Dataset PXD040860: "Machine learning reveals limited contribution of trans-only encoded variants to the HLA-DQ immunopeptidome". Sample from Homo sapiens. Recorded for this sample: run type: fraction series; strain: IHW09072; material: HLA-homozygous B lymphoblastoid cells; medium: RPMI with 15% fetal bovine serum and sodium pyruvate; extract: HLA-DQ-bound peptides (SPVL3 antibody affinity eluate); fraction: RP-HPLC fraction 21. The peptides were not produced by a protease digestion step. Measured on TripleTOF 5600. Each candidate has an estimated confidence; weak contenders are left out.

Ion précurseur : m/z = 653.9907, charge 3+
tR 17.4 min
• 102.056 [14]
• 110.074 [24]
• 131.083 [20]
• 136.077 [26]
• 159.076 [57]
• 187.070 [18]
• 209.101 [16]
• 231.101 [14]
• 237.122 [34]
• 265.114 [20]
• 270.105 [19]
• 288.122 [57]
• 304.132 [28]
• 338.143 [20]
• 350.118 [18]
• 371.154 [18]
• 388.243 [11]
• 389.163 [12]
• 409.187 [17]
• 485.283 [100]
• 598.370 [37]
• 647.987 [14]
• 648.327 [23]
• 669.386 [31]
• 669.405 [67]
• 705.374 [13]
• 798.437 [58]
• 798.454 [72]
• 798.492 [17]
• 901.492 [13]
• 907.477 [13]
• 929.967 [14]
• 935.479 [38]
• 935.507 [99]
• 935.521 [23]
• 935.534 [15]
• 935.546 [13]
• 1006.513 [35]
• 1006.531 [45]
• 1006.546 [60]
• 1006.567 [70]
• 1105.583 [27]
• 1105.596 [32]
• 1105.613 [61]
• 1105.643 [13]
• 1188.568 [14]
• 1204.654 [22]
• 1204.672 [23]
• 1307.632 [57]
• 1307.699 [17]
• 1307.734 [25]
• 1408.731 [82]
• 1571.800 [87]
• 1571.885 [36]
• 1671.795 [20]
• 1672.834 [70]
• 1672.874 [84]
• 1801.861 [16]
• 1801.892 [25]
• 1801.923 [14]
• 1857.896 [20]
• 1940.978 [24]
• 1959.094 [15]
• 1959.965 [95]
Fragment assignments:
485.28: y4
598.37: y5 +L
669.41: y6 +A
798.45: y7 +E
935.51: y8 +H
1006.55: y9 +A
1105.61: y10 +V
1204.67: y11 +V
1307.70: y12 +C
1408.73: y13 +T
1571.80: y14 +Y
1672.83: y15 +T
1801.89: y16 +E
929.97: y17++ +G
159.08: b2 +TG
288.12: b3 +E
389.16: b4 +T
270.11: b3-H2O
371.15: b4-H2O
131.08: a2
647.99: p-H2O+++
648.33: p-NH3+++
1959.97: p
187.07: GE internal
304.13: TCV internal
102.06: Imm-E
110.07: Imm-H
136.08: Imm-Y
Best match: TGETYTCVVAHEALPNRV
Assignment confidence: firm
Lower-ranked matches: n/a
Modifications: none | Elemental formula: C84H134N24O28S | Calculated mass: 1958.9520 Da | Error: -0.9 ppm | Explained intensity: 57% | Cleavages seen: 14 of 17 | Neutral mass: 1958.950 Da